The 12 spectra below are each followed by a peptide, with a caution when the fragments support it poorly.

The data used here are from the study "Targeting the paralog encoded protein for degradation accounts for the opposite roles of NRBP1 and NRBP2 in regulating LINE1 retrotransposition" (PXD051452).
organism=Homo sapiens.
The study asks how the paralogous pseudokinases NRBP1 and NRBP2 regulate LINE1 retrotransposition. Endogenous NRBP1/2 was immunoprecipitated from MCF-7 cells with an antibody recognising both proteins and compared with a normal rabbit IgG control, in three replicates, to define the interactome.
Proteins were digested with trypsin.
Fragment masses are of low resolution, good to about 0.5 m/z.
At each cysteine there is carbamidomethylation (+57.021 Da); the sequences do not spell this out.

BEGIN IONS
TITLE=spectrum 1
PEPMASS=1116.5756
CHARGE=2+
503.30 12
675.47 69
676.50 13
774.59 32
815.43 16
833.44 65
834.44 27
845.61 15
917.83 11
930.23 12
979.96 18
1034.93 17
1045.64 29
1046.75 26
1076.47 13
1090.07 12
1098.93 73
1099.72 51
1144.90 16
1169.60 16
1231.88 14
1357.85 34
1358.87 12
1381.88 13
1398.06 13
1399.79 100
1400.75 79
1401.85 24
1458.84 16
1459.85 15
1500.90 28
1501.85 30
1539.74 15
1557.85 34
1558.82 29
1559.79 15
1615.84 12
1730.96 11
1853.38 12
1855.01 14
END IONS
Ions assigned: nothing assigned
Candidate: none found

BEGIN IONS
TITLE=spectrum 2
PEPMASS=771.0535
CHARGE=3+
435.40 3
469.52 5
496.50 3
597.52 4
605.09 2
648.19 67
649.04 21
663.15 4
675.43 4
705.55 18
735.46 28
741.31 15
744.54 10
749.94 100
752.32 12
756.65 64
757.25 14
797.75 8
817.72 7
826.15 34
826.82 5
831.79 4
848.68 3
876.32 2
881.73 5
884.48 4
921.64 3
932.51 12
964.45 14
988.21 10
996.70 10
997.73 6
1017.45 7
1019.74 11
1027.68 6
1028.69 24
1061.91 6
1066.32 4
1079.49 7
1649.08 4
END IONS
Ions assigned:
996.70  y11
648.19  y15^2+
705.55  y16^2+
741.31  y17^2+
797.75  y18^2+
826.15  y19^2+
964.45  y21^2+
1028.69  y22^2+
1017.45  b9
921.64  y10-H2O
1019.74  y22-H2O^2+
884.48  b8-H2O
997.73  y11 M+1
Candidate: [+26.0157]-TKEM[+15.9949]EGLADSGPGGAGRPAAVAAR (40%)

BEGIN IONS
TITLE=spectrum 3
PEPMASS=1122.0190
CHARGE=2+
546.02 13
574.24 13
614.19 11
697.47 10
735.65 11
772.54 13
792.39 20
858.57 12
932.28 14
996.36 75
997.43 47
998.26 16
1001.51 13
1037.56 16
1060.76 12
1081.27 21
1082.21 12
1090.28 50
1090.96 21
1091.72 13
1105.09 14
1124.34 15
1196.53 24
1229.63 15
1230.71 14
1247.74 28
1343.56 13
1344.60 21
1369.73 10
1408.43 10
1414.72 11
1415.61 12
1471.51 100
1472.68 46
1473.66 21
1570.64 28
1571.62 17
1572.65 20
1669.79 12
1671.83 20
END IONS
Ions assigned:
996.36  y8
1196.53  y10
1343.56  y11
1471.51  y13
1570.64  y14
1001.51  y18^2+
574.24  b6
772.54  b8
1247.74  b13
1229.63  b13-H2O
1669.79  y15 or b17-H2O
997.43  y8 M+1
1230.71  b13-H2O M+1
1472.68  y13 M+1
1571.62  y14 M+1
Candidate: VAAQGFVVGAM[+15.9949]TVGM[+31.9898]GYSMYR (40%)

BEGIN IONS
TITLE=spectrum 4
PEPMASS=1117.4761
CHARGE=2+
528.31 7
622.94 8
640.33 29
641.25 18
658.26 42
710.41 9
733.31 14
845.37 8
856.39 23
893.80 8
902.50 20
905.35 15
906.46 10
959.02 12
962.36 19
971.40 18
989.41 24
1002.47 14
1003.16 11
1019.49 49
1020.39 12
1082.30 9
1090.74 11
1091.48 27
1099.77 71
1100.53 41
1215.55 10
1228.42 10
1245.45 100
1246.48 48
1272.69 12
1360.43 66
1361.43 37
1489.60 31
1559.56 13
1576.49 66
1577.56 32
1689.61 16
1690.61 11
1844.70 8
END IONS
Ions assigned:
733.31  y6
905.35  y8
962.36  y9
1019.49  y10
1245.45  y12
1360.43  y13
1489.60  y14
1576.49  y15
1689.61  y16
845.37  y16^2+
902.50  y17^2+
959.02  y18^2+
1002.47  y19^2+
658.26  b6
989.41  b9
1215.55  b11
1844.70  b18
1228.42  y12-NH3
1559.56  y15-NH3
528.31  b5-NH3
640.33  b6-H2O
856.39  b8-H2O
971.40  b9-H2O
906.46  y8 M+1
1020.39  y10 M+1
1246.48  y12 M+1
1361.43  y13 M+1
1577.56  y15 M+1
1690.61  y16 M+1
Candidate: [+42.0106]-TSSLNLSEDPEGGGDNNDSQR (35%)

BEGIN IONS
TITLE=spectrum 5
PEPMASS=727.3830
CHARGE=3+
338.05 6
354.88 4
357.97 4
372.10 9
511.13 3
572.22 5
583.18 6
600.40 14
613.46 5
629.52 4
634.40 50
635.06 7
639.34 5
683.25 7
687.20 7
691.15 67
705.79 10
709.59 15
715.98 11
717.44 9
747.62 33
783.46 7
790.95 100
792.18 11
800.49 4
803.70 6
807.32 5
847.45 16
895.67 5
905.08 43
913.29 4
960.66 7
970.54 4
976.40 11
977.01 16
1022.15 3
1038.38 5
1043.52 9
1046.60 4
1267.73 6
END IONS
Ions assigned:
613.46  y5
960.66  y8
1267.73  y11
634.40  y11^2+
691.15  y12^2+
747.62  y13^2+
790.95  y14^2+
847.45  y15^2+
905.08  y16^2+
977.01  y17^2+
372.10  b3
600.40  b5
687.20  b6
800.49  b7
583.18  b5-NH3
783.46  b7-NH3
Candidate: NNE[+14.0157]DISIIPPLFTVSVDHR (90%)
Modifications: methylation on E3; Calculated mass: 2179.1273 Da; Explained intensity: 71%; Order not fixed by the main ion series: P9-L11, F12-V14, S15-R19

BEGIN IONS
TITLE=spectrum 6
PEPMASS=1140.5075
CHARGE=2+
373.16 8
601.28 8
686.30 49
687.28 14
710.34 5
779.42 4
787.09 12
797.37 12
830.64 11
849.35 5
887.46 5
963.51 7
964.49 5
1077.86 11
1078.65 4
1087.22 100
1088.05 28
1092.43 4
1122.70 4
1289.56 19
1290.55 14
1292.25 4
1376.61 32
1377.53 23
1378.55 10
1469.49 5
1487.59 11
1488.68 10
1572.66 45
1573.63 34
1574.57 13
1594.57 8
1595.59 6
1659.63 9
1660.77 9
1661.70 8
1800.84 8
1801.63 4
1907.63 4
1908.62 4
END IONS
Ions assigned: nothing assigned
Candidate: unassigned

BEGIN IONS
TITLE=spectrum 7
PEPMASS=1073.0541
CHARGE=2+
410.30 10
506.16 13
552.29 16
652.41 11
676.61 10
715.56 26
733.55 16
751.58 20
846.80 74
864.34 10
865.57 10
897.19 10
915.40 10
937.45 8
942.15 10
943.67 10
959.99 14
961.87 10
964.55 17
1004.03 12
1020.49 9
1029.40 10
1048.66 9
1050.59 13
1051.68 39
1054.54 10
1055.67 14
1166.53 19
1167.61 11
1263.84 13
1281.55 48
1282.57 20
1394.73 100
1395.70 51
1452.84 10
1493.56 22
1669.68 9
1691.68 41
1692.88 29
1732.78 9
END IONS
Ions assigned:
1281.55  y10
1394.73  y11
1493.56  y12
652.41  b6
751.58  b7
864.34  b8
1732.78  b15
915.40  y7-H2O
733.55  b7-H2O
1282.57  y10 M+1
1395.70  y11 M+1
Candidate: [+27.9949]-IATPQIVINYAMFLEEHK (25%)

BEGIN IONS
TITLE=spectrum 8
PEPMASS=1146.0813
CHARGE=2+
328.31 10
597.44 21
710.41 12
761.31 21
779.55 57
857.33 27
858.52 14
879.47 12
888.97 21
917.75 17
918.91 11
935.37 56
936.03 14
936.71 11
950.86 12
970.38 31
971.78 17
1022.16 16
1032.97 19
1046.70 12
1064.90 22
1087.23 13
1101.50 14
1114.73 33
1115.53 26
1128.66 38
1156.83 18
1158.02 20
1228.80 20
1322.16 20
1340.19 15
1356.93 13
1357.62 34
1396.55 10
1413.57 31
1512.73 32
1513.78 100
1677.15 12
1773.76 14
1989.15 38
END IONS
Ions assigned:
779.55  y6
935.37  y8
1032.97  y19^2+
597.44  b6
710.41  b7
857.33  b8
970.38  b9
1413.57  b14
1512.73  b15
761.31  y6-H2O
858.52  b8 M+1
Candidate: [+26.0157]-ISDGVVLFIDAAEGVM[+15.9949]LNTER (90%)
Modifications: an acetaldehyde adduct on the N-terminus and oxidation on M16; Calculated mass: 2290.1515 Da; Explained intensity: 34%; Order not fixed by the main ion series: I1-S2, D3-V6, D10-E13, M16-R21

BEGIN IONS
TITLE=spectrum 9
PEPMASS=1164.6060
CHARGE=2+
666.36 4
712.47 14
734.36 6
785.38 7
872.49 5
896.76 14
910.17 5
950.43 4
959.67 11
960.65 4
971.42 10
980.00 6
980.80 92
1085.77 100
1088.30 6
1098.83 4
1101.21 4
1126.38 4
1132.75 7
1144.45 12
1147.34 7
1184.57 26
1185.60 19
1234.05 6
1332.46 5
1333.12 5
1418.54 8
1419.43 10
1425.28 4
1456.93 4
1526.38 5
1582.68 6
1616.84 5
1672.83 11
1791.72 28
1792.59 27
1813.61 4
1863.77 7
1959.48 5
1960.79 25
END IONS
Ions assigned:
712.47  y6
872.49  y7
959.67  y8
1184.57  y11
666.36  y12^2+
1418.54  y13
1791.72  y16
896.76  y16^2+
980.80  y18^2+
1085.77  y20^2+
910.17  b9
1144.45  b11
1616.84  b16
971.42  y18-H2O^2+
1126.38  b11-H2O
960.65  y8 M+1
1185.60  y11 M+1
1792.59  y16 M+1
Candidate: SAPLPAPLYSFPGASCPVLDLR (90%)
Modifications: only the fixed ones; Calculated mass: 2327.1984 Da; Explained intensity: 72%; Specificity: one end was not made by the enzyme; Order not fixed by the main ion series: S1-A2, P3-L4, P5-A6, P7-Y9, P12-A14, P17-R22

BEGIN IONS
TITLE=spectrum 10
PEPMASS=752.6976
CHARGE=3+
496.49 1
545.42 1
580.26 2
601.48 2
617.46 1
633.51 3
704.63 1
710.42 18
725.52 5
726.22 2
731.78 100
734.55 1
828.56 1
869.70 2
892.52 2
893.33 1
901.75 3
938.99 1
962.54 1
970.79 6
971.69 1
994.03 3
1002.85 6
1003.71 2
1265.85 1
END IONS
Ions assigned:
892.52  y7
893.33  y7 M+1
Candidate: [+42.0106]-ILSDMRSQYEVM[+15.9949]AEQNRK (35%)

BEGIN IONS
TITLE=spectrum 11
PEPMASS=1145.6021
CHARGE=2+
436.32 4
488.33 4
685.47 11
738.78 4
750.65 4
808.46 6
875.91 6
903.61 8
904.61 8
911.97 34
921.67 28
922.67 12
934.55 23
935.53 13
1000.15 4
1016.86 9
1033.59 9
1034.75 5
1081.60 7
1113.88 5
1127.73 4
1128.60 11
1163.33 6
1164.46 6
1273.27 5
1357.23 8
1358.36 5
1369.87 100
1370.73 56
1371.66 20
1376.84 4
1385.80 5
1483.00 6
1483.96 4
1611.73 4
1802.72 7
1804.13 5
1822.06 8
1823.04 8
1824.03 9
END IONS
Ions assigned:
488.33  y4
750.65  y6
934.55  y8
1033.59  y9
1369.87  y13
685.47  y13^2+
1483.00  y14
1611.73  y15
1822.06  y17
911.97  y17^2+
1016.86  y19^2+
808.46  b7
921.67  b8
1804.13  y17-H2O
903.61  b8-H2O
904.61  b8-NH3
922.67  b8 M+1
935.53  y8 M+1
1034.75  y9 M+1
1370.73  y13 M+1
1483.96  y14 M+1
1823.04  y17 M+1
Candidate: [+42.0106]-ESPIPIEIPPAAVPSYVPESR (35%)

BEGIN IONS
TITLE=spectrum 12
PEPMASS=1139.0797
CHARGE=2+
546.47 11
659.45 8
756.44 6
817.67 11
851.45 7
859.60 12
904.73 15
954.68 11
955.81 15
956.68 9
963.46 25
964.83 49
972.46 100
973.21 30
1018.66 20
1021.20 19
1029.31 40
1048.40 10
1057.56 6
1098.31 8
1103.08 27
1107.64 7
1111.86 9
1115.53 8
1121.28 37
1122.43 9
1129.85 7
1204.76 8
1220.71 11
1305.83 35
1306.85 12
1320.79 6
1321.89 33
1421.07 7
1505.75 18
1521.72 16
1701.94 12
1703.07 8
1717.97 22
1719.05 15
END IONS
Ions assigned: nothing assigned
Candidate: no peptide assigned